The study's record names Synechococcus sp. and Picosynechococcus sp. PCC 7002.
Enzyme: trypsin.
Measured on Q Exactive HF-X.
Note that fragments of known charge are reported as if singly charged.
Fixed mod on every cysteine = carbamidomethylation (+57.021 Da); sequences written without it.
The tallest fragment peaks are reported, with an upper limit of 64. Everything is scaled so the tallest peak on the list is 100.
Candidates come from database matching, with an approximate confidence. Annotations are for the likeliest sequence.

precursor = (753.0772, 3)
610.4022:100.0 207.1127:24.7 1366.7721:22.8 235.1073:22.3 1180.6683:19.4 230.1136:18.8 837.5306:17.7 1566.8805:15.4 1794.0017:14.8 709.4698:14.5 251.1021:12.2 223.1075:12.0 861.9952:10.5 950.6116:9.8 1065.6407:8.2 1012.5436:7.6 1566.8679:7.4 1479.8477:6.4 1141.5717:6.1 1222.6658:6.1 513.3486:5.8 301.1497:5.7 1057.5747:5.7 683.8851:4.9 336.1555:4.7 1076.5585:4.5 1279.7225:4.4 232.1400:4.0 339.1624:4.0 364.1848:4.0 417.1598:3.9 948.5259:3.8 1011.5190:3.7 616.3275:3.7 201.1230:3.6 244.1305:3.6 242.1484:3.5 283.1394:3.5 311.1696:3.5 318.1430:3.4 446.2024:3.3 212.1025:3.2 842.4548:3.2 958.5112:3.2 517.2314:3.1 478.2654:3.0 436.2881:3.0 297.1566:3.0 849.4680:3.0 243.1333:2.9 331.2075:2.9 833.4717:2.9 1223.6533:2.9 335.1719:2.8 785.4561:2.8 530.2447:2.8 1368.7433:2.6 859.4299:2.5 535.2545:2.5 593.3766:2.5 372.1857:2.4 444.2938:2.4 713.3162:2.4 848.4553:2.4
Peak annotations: [(513.3486, "y(4)"), (610.4022, "y(5) +P"), (709.4698, "y(6) +V"), (837.5306, "y(7) +Q"), (950.6116, "y(8) +L"), (1065.6407, "y(9) +D"), (1180.6683, "y(10) +D"), (1279.7225, "y(11) +V"), (1366.7721, "y(12) +S"), (683.8851, "y(12)^2"), (1479.8477, "y(13) +I"), (1566.8805, "y(14) +S"), (833.4717, "y(15)^2 +V"), (861.9952, "y(16)^2 +G"), (1794.0017, "y(17) +A"), (235.1073, "b(2) +YA"), (336.1555, "b(3) +T"), (535.2545, "b(5) +QA"), (593.3766, "y(5)-NH3"), (318.1430, "b(3)-H2O"), (446.2024, "b(4)-H2O"), (517.2314, "b(5)-H2O"), (207.1127, "a(2)"), (201.1230, "int SI"), (212.1025, "int TQ-H2O"), (230.1136, "int TQ"), (242.1484, "int LQ"), (244.1305, "int GVS"), (283.1394, "int ATQ-H2O"), (301.1497, "int ATQ"), (372.1857, "int ATQA"), (417.1598, "int SVDD"), (436.2881, "int PPIK")]
Sequences that fit: {"YATQAGVSISVDDLQVPPIKR": "99%"}
PTMs: none
Precursor error: -0.7 ppm
Matched intensity: 74%
Cleavages seen: 16 of 20
Source protein: DNA-directed RNA polymerase subunit beta' (rpoC2, B1XHW1)
Protein positions: 49-69
Neutral mass: 2256.210 Da
Residues whose order the peaks leave open: Y1-A2, P18-R21